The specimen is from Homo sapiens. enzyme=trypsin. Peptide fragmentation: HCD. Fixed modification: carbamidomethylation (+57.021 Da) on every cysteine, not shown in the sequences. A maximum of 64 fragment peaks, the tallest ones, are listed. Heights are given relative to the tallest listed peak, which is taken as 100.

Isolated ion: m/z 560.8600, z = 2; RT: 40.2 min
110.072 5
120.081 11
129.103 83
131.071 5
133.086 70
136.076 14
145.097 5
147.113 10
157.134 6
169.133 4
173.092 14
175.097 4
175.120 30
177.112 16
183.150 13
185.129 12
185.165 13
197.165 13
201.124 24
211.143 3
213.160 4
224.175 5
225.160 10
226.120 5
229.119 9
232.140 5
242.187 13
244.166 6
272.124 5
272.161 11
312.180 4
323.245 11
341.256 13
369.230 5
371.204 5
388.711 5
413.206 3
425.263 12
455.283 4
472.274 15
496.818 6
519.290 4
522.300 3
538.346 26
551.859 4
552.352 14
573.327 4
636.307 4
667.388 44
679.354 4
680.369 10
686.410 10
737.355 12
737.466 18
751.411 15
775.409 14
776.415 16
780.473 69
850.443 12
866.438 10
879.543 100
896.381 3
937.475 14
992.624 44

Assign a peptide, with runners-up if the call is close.
* KLVLEIIHR [90%]

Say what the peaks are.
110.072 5 H immonium
120.081 11 none
129.103 83 none
131.071 5 none
133.086 70 none
136.076 14 none
145.097 5 none
147.113 10 none
157.134 6 none
169.133 4 none
173.092 14 none
175.097 4 none
175.120 30 y1
177.112 16 none
183.150 13 none
185.129 12 none
185.165 13 internal LV-CO
197.165 13 none
201.124 24 none
211.143 3 none
213.160 4 internal LV
224.175 5 b2-H2O
225.160 10 b2-NH3
226.120 5 none
229.119 9 none
232.140 5 none
242.187 13 b2
244.166 6 none
272.124 5 none
272.161 11 none
312.180 4 y2
323.245 11 b3-H2O
341.256 13 b3
369.230 5 none
371.204 5 none
388.711 5 none
413.206 3 none
425.263 12 y3
455.283 4 none
472.274 15 none
496.818 6 y8(2+)
519.290 4 none
522.300 3 none
538.346 26 y4
551.859 4 p-H2O(2+)
552.352 14 p-NH3(2+)
573.327 4 none
636.307 4 none
667.388 44 y5
679.354 4 none
680.369 10 none
686.410 10 none
737.355 12 none
737.466 18 none
751.411 15 none
775.409 14 none
776.415 16 none
780.473 69 y6
850.443 12 none
866.438 10 none
879.543 100 y7
896.381 3 none
937.475 14 none
992.624 44 y8

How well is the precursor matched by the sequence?
The computed m/z is 560.8637; the error is therefore -6.6 ppm.

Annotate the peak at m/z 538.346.
m/z 538.346 is labelled y4, which refers to the last 4 residues (IIHR), charge 1+.

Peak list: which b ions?
b2 and b3.

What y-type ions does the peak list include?
y1, y2, y3, y4, y5, y6, y7 and y8.